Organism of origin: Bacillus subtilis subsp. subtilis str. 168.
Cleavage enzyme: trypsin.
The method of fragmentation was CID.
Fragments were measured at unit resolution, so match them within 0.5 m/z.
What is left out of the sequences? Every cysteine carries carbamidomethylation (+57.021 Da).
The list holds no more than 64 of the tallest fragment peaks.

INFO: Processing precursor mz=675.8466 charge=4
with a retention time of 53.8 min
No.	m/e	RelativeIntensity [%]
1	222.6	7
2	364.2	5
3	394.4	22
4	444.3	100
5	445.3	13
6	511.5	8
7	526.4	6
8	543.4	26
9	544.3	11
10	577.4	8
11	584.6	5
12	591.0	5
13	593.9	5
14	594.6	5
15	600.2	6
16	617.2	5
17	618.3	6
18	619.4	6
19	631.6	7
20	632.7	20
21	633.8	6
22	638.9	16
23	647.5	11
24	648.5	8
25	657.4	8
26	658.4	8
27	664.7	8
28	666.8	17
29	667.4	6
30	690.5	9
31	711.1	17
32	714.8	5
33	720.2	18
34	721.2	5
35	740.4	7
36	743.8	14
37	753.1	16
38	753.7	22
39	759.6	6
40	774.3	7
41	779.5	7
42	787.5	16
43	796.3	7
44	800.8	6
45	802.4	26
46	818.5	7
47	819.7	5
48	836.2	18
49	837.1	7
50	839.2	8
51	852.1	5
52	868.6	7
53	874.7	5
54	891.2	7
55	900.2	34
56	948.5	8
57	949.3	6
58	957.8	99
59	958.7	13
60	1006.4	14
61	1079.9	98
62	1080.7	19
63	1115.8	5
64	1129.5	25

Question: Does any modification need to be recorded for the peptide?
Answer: No reportable modification.

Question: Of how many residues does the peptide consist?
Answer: A total of 23 residues.

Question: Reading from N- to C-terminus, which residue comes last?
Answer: Arginine, written R.

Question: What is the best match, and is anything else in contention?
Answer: GYLHLPELTEEKFLQDPFVPGDR
Posterior probability: 99%
Also possible: none

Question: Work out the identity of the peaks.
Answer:
y_4	444.3
b_16^2	957.8
b_18^2	1079.9
b_15^2	900.2
y_5	543.4
b_19^2	1129.5
y_7^2	394.4
b_18^3	720.2
b_14^2	836.2
y_7	787.5
b_16^3	638.9
b_17^2	1006.4
y_4 iso1	445.3
y_5 iso1	544.3
y_6	690.5
b_16-H2O^2	948.5
y_14^2	839.2
b_10^2	577.4
b_13^2	779.5
y_5-NH3	526.4
y_19^2	1115.8

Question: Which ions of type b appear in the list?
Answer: b10, b13, b14, b15, b16, b17, b18 and b19.

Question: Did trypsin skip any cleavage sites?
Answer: After K12; 1 in total.

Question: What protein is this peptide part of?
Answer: Surfactin synthase subunit 1 (srfAA, P27206), residues 816 to 838.